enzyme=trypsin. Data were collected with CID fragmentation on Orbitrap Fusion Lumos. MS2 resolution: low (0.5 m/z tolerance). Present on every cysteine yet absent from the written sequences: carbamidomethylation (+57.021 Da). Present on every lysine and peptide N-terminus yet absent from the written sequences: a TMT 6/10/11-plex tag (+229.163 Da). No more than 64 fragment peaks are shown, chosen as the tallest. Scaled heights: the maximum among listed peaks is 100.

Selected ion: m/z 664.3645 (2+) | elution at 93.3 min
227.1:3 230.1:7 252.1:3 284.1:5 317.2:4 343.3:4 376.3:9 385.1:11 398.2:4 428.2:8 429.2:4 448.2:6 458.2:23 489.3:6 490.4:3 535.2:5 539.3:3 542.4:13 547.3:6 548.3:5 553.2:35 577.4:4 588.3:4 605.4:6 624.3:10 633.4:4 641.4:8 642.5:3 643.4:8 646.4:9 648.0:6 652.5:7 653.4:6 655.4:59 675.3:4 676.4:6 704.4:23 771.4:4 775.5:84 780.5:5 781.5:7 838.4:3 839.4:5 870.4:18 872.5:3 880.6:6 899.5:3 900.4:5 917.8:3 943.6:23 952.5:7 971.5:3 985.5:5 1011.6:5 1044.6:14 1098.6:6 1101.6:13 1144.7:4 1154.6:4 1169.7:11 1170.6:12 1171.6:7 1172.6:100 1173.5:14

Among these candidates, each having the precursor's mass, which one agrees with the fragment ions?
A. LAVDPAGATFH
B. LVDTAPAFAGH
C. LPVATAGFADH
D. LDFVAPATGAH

D, i.e. LDFVAPATGAH. Matched b and y ions: 4 for A, 7 for B, 6 for C and 17 for D.

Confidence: 99%
Identified fragments:
mz,ion
227.1,y2
284.1,y3
343.3,b1
385.1,y4
458.2,b2
535.2,y6-H2O
553.2,y6
577.4,a3
605.4,b3
624.3,y7
655.4,parent-H2O++
676.4,a4
704.4,b4
775.5,b5
870.4,y9
872.5,b6
943.6,b7
985.5,y10
1044.6,b8
1101.6,b9
1144.7,a10
1154.6,b10-H2O
1172.6,b10
1173.5,b10 M+1